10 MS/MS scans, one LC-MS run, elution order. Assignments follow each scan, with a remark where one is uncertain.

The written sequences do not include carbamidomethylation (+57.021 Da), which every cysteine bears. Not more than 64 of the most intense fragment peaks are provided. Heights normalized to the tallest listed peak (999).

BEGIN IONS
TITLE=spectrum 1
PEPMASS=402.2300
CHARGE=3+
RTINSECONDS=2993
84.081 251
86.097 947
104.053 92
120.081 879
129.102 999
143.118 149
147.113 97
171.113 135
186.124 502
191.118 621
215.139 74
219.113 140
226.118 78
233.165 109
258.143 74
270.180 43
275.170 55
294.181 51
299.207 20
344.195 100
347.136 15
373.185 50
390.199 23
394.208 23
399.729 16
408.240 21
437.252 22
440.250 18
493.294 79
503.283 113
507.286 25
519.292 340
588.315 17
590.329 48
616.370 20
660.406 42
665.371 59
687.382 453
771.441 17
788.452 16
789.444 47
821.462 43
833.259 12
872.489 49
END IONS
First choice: unassigned
Precursor neutral mass: 1203.668 Da

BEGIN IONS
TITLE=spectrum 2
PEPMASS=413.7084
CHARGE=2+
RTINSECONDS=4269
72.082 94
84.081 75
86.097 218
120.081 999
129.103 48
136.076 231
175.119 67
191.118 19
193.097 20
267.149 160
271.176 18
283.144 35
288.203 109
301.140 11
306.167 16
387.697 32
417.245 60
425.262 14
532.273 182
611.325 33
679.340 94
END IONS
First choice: ASADGHLR - 55%; other - 45%
Precursor neutral mass: 825.402 Da
Peak labels: 86.097 = L/I immonium, 288.203 = y2, 175.119 = y1, 271.176 = y2-NH3, 425.262 = y3

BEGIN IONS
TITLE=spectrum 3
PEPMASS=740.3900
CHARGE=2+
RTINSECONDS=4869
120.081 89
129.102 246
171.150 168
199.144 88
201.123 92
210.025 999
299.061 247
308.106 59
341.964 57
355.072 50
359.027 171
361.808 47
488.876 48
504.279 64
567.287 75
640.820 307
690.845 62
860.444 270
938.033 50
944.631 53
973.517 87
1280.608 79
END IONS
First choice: not identified
Precursor neutral mass: 1478.765 Da

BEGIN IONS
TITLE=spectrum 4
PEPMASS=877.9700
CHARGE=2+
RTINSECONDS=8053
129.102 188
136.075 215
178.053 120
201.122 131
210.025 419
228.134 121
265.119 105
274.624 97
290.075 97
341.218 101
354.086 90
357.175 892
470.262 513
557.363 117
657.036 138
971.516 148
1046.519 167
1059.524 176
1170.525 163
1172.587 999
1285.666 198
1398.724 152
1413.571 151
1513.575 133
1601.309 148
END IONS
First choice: DLQILPLGDNTEIGEK - 55%; other - 45%
Precursor neutral mass: 1753.925 Da
Peak labels: 1172.587 = y11, 357.175 = b3, 470.262 = b4, 1285.666 = y12, 129.102 = y1-H2O, 1398.724 = y13, 201.122 = a2

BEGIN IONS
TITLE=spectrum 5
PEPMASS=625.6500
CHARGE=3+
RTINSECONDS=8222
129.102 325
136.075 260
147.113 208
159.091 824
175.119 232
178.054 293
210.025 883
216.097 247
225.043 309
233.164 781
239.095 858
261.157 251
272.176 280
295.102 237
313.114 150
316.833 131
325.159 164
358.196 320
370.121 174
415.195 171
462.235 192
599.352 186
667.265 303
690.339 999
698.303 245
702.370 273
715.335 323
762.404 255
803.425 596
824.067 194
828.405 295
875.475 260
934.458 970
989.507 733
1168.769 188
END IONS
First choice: KEDIDNLLTMNNLWR - 90%
Modifications: none
Molecular formula: C81H131N23O26S
Calculated monoisotopic mass: 1873.9356 Da
Precursor error: -4.0 ppm
Matched intensity: 22%
Protein: Suppressor of Ty 6 homolog (emb-5, P34703)
Position in protein: 375-389
Precursor neutral mass: 1873.928 Da
Residues whose order the peaks leave open: K1-L7, T9-M10, N11-W14
Peak labels: 934.458 = y7, 159.091 = W immonium, 828.405 = b7, 702.370 = y5, 698.303 = b6-NH3, 175.119 = y1
Probable co-eluting peptide: LFWLDLSNNK (2+), giving 147.113 = y1, 261.157 = y2, 462.235 = y4, 690.339 = y6, 803.425 = y7, 989.507 = b8

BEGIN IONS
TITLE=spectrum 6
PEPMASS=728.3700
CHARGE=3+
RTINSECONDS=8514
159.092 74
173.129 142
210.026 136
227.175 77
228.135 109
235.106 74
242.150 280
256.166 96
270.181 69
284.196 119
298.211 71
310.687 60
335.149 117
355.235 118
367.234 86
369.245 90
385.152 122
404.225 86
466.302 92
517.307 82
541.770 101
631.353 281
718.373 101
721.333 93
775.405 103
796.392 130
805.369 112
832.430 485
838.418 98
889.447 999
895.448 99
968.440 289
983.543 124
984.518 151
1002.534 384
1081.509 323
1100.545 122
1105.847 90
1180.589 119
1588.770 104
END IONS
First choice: unknown
Precursor neutral mass: 2182.088 Da

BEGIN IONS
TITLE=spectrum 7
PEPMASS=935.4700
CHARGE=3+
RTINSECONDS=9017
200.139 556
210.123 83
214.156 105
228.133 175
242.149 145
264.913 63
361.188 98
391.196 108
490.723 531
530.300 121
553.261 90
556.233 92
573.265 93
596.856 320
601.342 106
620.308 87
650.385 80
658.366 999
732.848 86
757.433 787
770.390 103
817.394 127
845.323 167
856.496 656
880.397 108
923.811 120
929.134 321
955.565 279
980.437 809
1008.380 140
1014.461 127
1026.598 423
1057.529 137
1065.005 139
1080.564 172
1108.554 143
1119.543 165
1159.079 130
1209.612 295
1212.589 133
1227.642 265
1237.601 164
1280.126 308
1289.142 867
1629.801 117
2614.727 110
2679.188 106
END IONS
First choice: unknown
Precursor neutral mass: 2803.388 Da

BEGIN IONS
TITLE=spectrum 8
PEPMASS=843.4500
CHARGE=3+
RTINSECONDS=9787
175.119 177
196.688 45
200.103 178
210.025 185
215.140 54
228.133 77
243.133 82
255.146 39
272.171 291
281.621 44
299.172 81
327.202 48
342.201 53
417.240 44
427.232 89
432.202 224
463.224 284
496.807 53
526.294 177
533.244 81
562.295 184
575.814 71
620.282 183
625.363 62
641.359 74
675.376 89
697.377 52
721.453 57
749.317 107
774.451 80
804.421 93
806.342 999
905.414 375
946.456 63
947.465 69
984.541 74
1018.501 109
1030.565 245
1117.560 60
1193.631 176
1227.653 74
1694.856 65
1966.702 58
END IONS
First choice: unassigned
Precursor neutral mass: 2527.328 Da

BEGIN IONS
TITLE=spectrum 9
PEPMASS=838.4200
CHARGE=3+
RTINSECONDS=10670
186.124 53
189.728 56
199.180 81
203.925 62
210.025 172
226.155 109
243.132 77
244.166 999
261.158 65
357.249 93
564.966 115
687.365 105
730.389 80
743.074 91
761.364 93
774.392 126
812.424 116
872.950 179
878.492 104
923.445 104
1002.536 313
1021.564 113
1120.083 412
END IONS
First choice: unknown
Precursor neutral mass: 2512.238 Da

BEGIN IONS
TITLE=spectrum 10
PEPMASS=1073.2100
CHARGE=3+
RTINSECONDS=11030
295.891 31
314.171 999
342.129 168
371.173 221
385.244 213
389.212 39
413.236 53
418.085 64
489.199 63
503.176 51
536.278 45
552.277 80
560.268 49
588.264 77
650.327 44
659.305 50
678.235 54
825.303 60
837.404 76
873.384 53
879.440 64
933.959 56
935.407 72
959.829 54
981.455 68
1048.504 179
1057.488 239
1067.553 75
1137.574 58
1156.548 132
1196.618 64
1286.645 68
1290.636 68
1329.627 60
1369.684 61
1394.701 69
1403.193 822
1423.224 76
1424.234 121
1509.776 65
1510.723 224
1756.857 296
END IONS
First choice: unassigned
Precursor neutral mass: 3216.608 Da

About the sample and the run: Taxon: Caenorhabditis elegans. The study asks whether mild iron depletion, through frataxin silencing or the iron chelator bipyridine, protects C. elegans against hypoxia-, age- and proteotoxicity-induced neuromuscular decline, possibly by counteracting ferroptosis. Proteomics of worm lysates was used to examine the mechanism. Sample conditions: material: whole worms; extract: tryptic digest of worm lysate. The digest was prepared with trypsin. The mass spectrometer used for acquisition was Q Exactive.